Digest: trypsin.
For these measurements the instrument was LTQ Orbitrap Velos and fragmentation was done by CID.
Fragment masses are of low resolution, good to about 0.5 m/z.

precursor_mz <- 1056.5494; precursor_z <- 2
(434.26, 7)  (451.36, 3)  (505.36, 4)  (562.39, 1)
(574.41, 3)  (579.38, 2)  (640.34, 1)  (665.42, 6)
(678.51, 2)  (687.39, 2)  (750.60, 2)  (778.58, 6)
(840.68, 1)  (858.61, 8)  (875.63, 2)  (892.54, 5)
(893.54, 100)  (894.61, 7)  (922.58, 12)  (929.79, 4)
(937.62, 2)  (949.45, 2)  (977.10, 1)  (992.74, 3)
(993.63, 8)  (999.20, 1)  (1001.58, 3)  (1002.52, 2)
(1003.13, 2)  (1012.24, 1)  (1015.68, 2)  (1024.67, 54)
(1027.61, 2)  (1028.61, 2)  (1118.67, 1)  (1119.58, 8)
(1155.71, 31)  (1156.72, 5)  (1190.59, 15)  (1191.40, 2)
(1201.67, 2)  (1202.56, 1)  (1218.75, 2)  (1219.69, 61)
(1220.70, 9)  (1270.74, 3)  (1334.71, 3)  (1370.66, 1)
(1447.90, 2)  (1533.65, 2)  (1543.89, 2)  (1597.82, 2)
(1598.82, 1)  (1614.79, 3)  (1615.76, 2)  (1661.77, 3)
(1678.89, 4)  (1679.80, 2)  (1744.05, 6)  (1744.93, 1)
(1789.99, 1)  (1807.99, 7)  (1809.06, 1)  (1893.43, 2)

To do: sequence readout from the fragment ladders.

The neutral mass is 2111.084 Da for the 2+ precursor at m/z 1056.5494.

y ions in order from the C-terminus, measured from water plus a proton (19.018):
y1 451.36: +432.34 = K(+304.21)
y2 579.38: +128.02 = Q
y3 678.51: +99.13 = V
y5 922.58: +244.07 = a gap consistent with D + E, or F + P, or L/I + M, or M(+15.99) + P
y6 993.63: +71.05 = A
y8 1219.69: +226.06 = a gap consistent with E + P, or L/I + L/I
y9 1334.71: +115.02 = D
y? 1678.89: +344.18 = a gap (residues unknown)
Gap between the last y ion and the whole peptide (MH+): 433.20 = E with the terminal +304.21

Here is the b series, read from the N-terminus and starting from a proton (1.007):
b1 434.26: +433.25 = E with the terminal +304.21
b2 505.36: +71.10 = A
b3 665.42: +160.06 = C(+57.02)
b4 778.58: +113.16 = L/I
b5 893.54: +114.96 = D
b7 1119.58: +226.04 = a gap consistent with E + P, or L/I + L/I
b8 1190.59: +71.01 = A

Putting the steps together: (itraq8)-EAC(cam)LD(226.04 Da)A(244.07 Da)VQK(itraq8). This is not a full sequence. L = Leu or Ile.

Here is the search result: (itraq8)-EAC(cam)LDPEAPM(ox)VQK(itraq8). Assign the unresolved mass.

- PE: calculated 226.095, observed 226.04
- PM(ox): calculated 244.088, observed 244.07
Total: 2111.085 Da calculated, 2111.084 Da from the precursor.

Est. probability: 0.99
Identified fragments: {"434.26": "b1", "451.36": "y1", "505.36": "b2", "579.38": "y2", "665.42": "b3", "678.51": "y3", "778.58": "b4", "893.54": "b5", "894.61": "b5 iso1", "922.58": "y5", "993.63": "y6", "1119.58": "b7", "1190.59": "b8", "1191.40": "b8 iso1", "1219.69": "y8", "1220.70": "y8 iso1", "1334.71": "y9", "1678.89": "y12", "1679.80": "y12 iso1"}